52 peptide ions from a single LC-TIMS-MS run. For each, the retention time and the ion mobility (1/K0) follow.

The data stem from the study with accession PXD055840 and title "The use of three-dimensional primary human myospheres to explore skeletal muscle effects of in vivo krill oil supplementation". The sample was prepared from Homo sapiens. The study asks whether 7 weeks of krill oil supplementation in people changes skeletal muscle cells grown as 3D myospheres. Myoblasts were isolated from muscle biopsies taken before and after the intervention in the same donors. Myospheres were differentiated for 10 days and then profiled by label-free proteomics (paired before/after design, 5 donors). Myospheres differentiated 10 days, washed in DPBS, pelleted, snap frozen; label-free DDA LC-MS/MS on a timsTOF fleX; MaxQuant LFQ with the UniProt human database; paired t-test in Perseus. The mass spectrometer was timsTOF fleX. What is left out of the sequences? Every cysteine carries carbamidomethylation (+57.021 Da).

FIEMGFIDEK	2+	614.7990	32.6	0.902
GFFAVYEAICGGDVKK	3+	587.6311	34.0	0.857
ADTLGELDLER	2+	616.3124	27.3	0.893
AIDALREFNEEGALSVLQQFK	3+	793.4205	40.6	1.020
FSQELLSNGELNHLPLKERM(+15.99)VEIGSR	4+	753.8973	35.5	0.965
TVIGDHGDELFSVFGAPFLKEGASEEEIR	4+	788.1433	39.2	0.994
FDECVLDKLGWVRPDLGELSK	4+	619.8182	36.8	0.878
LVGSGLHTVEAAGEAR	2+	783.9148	17.4	1.029
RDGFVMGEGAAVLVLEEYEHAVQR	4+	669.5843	41.2	0.901
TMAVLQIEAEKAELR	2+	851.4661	28.4	1.107
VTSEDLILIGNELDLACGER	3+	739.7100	40.7	0.868
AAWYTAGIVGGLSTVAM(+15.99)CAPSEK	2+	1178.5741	36.8	1.238
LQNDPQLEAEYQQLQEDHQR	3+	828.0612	25.2	0.981
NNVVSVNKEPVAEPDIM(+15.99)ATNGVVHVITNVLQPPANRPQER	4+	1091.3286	34.8	1.181
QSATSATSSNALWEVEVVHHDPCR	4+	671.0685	25.5	0.885
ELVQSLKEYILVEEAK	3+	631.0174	34.7	0.862
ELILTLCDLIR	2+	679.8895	41.8	0.960
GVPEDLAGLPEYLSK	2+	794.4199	35.1	1.019
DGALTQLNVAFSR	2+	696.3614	32.5	0.945
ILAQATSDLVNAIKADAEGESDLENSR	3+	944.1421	37.2	1.041
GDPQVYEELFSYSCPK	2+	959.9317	34.8	1.103
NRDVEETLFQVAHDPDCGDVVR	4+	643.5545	29.8	0.860
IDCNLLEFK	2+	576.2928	30.7	0.874
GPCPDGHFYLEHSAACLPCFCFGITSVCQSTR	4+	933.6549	35.1	1.071
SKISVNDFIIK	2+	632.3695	27.3	0.909
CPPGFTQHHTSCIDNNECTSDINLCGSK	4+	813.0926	19.1	0.888
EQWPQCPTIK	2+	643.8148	21.5	0.900
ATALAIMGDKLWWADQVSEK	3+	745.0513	36.9	0.946
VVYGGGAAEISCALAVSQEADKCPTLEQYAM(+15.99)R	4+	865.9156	34.2	1.033
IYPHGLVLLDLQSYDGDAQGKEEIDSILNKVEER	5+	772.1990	39.9	0.960
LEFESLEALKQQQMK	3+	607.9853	29.2	0.876
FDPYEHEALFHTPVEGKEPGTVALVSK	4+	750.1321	27.9	0.936
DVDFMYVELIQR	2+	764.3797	40.2	1.016
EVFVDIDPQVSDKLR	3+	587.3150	30.0	0.862
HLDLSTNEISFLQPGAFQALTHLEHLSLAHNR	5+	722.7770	40.2	0.941
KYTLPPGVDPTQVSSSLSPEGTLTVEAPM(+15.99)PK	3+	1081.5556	32.4	1.084
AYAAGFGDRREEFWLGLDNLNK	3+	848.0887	33.6	0.990
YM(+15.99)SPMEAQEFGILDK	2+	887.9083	32.2	1.071
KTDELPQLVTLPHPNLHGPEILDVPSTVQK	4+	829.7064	33.3	0.992
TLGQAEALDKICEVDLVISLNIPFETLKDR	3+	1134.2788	42.0	1.275
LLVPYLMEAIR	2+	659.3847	41.4	0.926
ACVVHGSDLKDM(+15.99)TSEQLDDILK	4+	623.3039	27.1	0.863
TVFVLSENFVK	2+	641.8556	33.7	0.933
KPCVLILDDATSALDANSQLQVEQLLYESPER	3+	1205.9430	40.8	1.142
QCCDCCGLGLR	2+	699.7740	16.7	0.922
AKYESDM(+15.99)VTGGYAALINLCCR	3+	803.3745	31.3	1.017
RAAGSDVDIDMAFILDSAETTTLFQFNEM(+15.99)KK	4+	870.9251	42.0	1.047
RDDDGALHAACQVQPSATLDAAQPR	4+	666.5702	20.7	0.922
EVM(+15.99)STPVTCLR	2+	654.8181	18.1	0.896
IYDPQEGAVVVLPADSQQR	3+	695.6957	28.4	0.976
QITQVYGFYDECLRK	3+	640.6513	27.3	0.871
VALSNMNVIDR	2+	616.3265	24.9	0.891